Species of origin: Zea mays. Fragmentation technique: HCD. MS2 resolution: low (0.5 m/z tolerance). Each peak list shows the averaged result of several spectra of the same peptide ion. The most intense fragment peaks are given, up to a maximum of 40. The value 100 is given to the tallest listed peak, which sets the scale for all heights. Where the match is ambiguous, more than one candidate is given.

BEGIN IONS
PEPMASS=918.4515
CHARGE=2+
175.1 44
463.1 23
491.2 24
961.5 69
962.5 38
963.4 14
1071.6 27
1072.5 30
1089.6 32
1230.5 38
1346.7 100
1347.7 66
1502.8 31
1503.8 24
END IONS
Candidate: M(+15.99)WGVGAEQGGILQTSTGK (0.50) or MW(+15.99)GVGAEQGGILQTSTGK (0.10) or none of these (0.40)
Same sequence; the site is what is uncertain.
Fragment assignments for the leading candidate: 961.5 y10 | 1089.6 y11 | 1346.7 y14 | 1502.8 y16 | 1071.6 y11-H2O | 1072.5 y11-NH3 | 962.5 y10 M+1 | 1347.7 y14 M+1 | 1503.8 y16 M+1